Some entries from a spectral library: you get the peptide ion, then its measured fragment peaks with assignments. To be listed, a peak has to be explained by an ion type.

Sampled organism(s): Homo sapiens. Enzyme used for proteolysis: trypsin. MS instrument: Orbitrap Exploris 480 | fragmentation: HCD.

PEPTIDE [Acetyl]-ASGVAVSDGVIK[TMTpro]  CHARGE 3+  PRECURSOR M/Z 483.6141
114.055  17 = b1
143.118  16 = int(VA-CO)
145.061  3 = int(SG)
157.097  5 = int(GV)
171.113  12 = int(VA)
183.076  21 = b2-H2O
187.108  2 = int(VS)
201.087  4 = b2
203.066  6 = int(SD)
226.118  5 = int(SGV-H2O)
228.134  7 = int(GVA)
240.098  44 = b3-H2O
244.129  10 = int(SGV)
258.108  31 = b3
258.145  2 = int(AVS)
260.088  12 = int(SDG)
272.124  2 = int(DGV)
282.706  4 = y2(2+)
305.214  8 = cleaved tag
315.166  8 = int(SGVA)
329.182  8 = a4
339.166  7 = b4-H2O
357.177  26 = b4
359.156  6 = int(VSDG)
410.203  6 = b5-H2O
428.214  15 = b5
451.320  100 = y1
527.283  2 = b6
564.404  51 = y2
663.472  2 = y3
720.493  5 = y4
922.554  2 = y6
P(correct): 0.99